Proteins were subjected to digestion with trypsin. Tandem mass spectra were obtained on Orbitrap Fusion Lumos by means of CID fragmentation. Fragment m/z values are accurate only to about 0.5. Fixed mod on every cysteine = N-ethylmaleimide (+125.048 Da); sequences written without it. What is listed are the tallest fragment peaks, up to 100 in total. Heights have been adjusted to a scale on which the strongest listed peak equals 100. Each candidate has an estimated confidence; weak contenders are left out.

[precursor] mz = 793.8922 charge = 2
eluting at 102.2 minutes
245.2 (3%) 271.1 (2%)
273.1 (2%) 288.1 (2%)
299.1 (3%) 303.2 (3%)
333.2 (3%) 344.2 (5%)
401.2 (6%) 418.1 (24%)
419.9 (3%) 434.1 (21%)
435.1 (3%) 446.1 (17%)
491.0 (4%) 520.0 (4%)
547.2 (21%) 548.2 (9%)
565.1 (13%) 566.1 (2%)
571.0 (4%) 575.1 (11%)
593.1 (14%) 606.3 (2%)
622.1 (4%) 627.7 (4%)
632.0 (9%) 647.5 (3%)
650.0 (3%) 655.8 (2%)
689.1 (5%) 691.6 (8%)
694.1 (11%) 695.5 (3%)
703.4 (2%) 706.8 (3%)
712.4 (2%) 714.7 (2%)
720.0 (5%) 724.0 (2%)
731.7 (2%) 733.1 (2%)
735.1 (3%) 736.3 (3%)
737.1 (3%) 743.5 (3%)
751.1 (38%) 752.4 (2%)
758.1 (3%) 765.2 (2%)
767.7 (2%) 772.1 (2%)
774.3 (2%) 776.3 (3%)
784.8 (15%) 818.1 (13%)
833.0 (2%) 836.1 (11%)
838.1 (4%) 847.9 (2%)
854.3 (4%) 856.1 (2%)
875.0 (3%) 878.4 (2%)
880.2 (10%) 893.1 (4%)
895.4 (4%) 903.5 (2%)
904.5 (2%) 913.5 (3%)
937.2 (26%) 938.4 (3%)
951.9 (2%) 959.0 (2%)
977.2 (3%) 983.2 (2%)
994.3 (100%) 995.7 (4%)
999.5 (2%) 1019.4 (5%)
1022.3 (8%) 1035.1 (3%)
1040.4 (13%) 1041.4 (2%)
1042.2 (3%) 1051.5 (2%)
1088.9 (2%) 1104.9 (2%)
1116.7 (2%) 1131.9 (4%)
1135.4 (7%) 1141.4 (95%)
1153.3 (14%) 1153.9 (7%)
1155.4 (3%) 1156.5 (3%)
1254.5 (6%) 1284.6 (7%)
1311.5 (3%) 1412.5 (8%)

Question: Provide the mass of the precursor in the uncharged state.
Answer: 1585.770 Da, from (m/z − 1.00728) × 2.

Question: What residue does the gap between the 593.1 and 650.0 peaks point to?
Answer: The spacing comes out at 56.9. That corresponds to glycine (G), residue mass 57.0.

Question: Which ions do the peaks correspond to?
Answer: 418.1 a5 | 434.1 y3 | 435.1 y3 iso1 | 446.1 b5 | 547.2 y4 | 548.2 y4 iso1 | 565.1 a6 | 575.1 b6-H2O | 593.1 b6 | 632.0 b7-H2O | 650.0 b7 | 694.1 y5 | 751.1 y6 | 784.8 precursor-H2O++ | 818.1 b9-H2O | 836.1 b9 | 880.2 y7 | 893.1 b10 | 937.2 y8 | 994.3 y9 | 1022.3 b11-H2O | 1040.4 b11 | 1041.4 b11 iso1 | 1135.4 b12-H2O | 1141.4 y10 | 1153.3 b12 | 1254.5 y11 | 1311.5 y12 | 1412.5 b14

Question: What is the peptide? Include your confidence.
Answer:
1. FGAGLFGGEGFIMQR [high]

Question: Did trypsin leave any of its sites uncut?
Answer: No site was missed.

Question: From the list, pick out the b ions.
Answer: b5, b6, b7, b9, b10, b11, b12 and b14.